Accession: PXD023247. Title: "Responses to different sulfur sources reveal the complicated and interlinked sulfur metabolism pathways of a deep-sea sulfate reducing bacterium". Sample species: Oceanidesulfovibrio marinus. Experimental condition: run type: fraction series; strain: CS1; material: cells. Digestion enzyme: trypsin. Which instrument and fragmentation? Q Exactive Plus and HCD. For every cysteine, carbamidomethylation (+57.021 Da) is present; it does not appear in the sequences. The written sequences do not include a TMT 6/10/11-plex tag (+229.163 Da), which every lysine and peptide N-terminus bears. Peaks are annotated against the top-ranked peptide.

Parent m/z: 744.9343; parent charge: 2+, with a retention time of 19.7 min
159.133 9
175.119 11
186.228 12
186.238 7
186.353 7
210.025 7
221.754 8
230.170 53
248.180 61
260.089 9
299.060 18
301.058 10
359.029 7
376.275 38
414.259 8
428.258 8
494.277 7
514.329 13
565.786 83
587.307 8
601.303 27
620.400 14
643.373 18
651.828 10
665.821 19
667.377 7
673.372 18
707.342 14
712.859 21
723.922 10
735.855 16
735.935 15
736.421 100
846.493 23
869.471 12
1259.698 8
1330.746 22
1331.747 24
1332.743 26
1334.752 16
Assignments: 376.275 (y1+); 620.400 (y3+); 846.493 (y5+); 514.329 (b2+); 643.373 (b3+); 869.471 (b5+); 735.935 (precursor-H2O++); 736.421 (precursor-NH3++); 230.170 (cleaved tag)
Peptide call: QREPEMLK
Conf.: high, 98%
Molecular formula: C59[13C]8H115N15[15N]2O18S; Bonds covered: 4 of 7; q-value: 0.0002; Organism: Oceanidesulfovibrio marinus